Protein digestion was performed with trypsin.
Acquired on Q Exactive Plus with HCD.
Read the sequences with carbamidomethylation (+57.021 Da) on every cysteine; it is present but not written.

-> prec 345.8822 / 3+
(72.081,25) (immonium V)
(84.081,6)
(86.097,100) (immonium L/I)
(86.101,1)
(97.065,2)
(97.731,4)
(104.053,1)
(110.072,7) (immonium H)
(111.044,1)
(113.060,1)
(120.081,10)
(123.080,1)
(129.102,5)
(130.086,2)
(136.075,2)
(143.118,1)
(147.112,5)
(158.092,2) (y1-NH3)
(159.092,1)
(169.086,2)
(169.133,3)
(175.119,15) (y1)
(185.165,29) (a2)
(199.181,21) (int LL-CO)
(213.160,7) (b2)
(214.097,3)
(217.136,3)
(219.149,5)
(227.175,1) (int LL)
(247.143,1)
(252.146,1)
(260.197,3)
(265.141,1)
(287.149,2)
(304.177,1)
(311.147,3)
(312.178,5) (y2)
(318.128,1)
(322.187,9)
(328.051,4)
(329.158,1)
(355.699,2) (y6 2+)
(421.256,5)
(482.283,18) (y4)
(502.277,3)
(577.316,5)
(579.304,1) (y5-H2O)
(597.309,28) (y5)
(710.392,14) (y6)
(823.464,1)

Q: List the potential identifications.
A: {"LVLLDGIHR": 0.99}

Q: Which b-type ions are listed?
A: b2.

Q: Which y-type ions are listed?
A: y1, y2, y4, y5 and y6.

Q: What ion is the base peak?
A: The signal at m/z 86.097 corresponds to immonium L/I, namely the immonium ion of leucine or isoleucine.

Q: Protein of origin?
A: von Willebrand factor A domain-containing protein 8 (Vwa8, Q8CC88), residues 509 to 517.